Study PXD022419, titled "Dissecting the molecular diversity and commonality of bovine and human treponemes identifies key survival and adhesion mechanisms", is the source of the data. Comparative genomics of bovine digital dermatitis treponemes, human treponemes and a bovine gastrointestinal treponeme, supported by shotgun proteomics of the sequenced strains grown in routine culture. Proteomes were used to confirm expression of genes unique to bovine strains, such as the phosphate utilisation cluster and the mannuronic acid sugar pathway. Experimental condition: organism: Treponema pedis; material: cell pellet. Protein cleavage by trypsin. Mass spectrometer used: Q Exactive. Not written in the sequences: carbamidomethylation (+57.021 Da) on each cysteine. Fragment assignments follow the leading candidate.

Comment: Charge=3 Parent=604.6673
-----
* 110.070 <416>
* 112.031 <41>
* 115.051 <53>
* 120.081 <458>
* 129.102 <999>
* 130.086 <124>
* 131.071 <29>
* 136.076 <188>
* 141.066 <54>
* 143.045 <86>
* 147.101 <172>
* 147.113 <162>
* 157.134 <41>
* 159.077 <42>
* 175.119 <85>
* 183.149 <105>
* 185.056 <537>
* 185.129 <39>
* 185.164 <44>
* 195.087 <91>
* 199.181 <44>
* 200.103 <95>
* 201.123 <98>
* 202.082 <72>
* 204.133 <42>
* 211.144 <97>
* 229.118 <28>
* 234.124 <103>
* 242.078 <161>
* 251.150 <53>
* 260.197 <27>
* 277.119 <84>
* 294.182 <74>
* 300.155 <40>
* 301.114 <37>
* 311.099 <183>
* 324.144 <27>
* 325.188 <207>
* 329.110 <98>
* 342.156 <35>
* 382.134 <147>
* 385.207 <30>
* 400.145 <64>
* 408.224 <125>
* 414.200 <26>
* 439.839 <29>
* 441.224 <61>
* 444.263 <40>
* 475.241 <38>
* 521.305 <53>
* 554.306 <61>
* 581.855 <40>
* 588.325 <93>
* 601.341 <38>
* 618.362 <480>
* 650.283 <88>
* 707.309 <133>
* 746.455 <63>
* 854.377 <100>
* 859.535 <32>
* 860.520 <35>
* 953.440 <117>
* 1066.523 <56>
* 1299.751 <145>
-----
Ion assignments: 147.113 = y1 +K, 294.182 = y2 +F, 408.224 = y3 +N, 521.305 = y4 +L, 618.362 = y5 +P, 746.455 = y6 +K, 859.535 = y7 +L, 581.855 = y10²⁺ +GFV, 1299.751 = y11 +H, 185.056 = b2 +SN[-17.0265], 242.078 = b3 +G, 329.110 = b4 +S, 400.145 = b5 +A, 650.283 = b7 +LH, 707.309 = b8 +G, 854.377 = b9 +F, 953.440 = b10 +V, 1066.523 = b11 +L, 129.102 = y1-H2O, 130.086 = y1-NH3, 601.341 = y5-NH3, 311.099 = b4-H2O, 382.134 = b5-H2O, 301.114 = a4, 141.066 = SA-H2O internal, 157.134 = AL-CO internal, 159.077 = SA internal, 183.149 = PL-CO internal, 185.129 = AL internal, 195.087 = HG internal, 211.144 = PL internal, 251.150 = LH internal, 325.188 = PLN internal, 342.156 = HGF internal, 441.224 = HGFV internal, 110.070 = imm(H), 120.081 = imm(F)
Match: SN[-17.0265]GSALHGFVLKPLNFK 70%
Neutral mass: 1810.980 Da